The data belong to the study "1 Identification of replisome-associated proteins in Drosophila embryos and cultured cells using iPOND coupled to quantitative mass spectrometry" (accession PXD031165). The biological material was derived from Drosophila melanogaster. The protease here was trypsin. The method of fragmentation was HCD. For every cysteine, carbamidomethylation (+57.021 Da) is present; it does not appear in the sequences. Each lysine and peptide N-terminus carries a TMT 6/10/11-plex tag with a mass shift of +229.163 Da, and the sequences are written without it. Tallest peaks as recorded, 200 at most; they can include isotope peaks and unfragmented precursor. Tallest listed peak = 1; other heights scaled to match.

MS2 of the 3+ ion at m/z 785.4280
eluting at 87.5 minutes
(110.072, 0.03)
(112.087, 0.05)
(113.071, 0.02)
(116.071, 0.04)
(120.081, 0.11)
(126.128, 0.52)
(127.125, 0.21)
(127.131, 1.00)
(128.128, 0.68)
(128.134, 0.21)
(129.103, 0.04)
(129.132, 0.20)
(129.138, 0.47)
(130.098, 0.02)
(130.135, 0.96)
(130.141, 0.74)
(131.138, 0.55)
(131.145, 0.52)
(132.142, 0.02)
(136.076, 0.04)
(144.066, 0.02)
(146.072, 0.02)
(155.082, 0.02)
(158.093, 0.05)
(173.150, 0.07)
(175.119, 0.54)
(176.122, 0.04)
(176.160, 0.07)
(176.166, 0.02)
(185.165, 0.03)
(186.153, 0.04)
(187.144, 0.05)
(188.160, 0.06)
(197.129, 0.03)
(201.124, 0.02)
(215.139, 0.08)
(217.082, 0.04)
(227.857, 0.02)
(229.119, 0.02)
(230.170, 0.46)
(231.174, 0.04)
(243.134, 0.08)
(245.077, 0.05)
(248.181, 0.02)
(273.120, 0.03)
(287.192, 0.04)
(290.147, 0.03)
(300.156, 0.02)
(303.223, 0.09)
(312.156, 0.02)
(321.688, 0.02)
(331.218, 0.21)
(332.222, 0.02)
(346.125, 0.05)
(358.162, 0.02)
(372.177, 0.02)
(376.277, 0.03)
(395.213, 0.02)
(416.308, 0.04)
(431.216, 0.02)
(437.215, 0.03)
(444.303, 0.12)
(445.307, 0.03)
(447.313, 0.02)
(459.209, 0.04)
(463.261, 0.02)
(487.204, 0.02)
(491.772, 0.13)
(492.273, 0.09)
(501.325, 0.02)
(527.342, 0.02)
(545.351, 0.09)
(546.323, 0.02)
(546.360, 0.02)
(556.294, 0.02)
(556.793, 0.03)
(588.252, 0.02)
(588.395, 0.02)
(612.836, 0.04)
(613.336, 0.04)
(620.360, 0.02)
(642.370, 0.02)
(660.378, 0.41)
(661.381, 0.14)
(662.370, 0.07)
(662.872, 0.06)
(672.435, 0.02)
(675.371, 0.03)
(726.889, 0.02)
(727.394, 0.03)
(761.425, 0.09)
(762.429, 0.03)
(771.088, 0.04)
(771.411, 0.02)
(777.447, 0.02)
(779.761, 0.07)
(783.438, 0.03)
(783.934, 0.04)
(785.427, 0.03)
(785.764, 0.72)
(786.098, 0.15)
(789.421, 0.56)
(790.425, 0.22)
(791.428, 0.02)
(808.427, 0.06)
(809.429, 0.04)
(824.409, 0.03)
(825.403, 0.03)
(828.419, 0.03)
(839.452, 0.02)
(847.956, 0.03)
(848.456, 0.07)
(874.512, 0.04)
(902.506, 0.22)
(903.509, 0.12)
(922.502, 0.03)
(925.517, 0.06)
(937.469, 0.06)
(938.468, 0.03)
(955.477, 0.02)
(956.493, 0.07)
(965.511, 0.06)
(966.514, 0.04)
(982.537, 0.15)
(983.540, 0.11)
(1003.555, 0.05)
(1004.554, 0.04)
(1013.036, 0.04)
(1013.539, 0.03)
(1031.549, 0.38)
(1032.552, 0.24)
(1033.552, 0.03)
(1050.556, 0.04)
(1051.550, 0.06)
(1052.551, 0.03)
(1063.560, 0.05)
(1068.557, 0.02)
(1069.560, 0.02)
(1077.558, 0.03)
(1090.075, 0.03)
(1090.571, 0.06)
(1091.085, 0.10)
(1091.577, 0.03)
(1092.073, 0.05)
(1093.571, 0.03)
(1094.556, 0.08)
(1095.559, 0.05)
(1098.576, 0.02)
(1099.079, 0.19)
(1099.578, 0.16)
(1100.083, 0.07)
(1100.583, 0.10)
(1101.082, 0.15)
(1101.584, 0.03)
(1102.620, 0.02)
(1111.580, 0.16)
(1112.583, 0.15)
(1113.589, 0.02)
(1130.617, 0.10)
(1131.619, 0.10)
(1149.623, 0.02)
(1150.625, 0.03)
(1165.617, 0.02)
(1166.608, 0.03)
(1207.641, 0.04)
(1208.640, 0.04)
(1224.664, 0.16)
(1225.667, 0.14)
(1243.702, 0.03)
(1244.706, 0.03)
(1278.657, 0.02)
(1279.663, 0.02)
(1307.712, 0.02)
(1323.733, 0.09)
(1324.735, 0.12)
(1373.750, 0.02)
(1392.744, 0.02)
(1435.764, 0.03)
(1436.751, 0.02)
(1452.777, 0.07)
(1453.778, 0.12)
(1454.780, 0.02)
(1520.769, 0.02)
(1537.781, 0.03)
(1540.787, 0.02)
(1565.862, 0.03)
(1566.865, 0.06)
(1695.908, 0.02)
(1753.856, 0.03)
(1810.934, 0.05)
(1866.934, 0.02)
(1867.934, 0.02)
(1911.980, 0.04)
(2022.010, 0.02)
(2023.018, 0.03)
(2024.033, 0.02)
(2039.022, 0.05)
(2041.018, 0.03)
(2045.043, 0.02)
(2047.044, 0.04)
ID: TLTDELEVIEGMKFDR
Probability correct: 0.99
Chemical formula: C98[13C]8H174N22[15N]2O33S
Precursor error: +0.7 ppm
Bond coverage: 14 of 15
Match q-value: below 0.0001
Organism: Drosophila melanogaster
Measured neutral mass: 2353.262 Da
Order not shown by the fragments: M12-K13
Matched peaks: 127.13 [tag reporter], 130.14 [tag reporter], 130.14 [tag reporter], 128.13 [tag reporter], 789.42 [b5], 131.14 [tag reporter], 175.12 [y1], 131.15 [tag reporter], 126.13 [tag reporter], 129.14 [tag reporter], 230.17 [whole tag], 660.38 [b4], 1031.55 [b7], 1032.55 [b7 13C], 790.43 [b5 13C], 902.51 [b6], 127.13 [tag reporter], 128.13 [tag reporter], 331.22 [b1], 129.13 [tag reporter], 1224.66 [y8], 1111.58 [y7], 1112.58 [y7 13C], 982.54 [y6], 661.38 [b4 13C], 1225.67 [y8 13C], 491.77 [y6++], 903.51 [b6 13C], 1324.74 [y9 13C], 1453.78 [y10 13C], 444.30 [b2], 983.54 [y6 13C], 120.08 [imm F], 1130.62 [b8], 1131.62 [b8 13C], 303.22 [a1], 492.27 [y6++ 13C], 761.43 [a5], 1323.73 [y9], 545.35 [b3], 215.14 [int. LT], 243.13 [int. EL], 1094.56 [y7-NH3], 1452.78 [y10], 779.76 [precursor-NH3+++], 662.37 [y9++], 662.87 [y9++ 13C], 965.51 [y6-NH3], 925.52 [y5], 1095.56 [y7-NH3 13C], 158.09 [y1-NH3], 346.13 [int. TDE], 245.08 [int. DE], 187.14 [int. LT-CO], 112.09 [imm R-NH3], 1003.56 [a7], 217.08 [int. TD], 783.93 [y11++ 13C], 416.31 [a2], 1207.64 [y8-NH3], 966.51 [y6-NH3 13C], 459.21 [int. LTDE], 231.17 [whole tag 13C], 874.51 [a6], 612.84 [y8++], 176.12 [y1 13C], 613.34 [y8++ 13C], 1208.64 [y8-NH3 13C], 1004.55 [a7 13C], 437.22 [y3], 197.13 [int. LT-H2O], 1244.71 [b9 13C], 1565.86 [y11], 727.39 [y10++ 13C], 1093.57 [y7-H2O], 1033.55 [b7 13C2], 445.31 [b2 13C], 290.15 [y2], 556.79 [y7++ 13C], 847.96 [y12++], 762.43 [a5 13C], 785.43 [precursor+++], 783.44 [y11++], 273.12 [y2-NH3], 1243.70 [b9], 675.37 [int. EGMK], 1113.59 [y7 13C2], 556.29 [y7++], 332.22 [b1 13C], 777.45 [y4-NH3], 201.12 [int. EV-CO], 358.16 [int. DEL], 527.34 [b3-H2O], 372.18 [int. ELE], 1102.62 [a8], 771.41 [b5-H2O], 229.12 [int. EV], 463.26 [y5++], 487.20 [int. DELE], 132.14 [tag reporter 13C], 620.36 [int. KFD], 300.16 [int. IEG], 1454.78 [y10 13C2], 726.89 [y10++], 791.43 [b5 13C2], 642.37 [b4-H2O]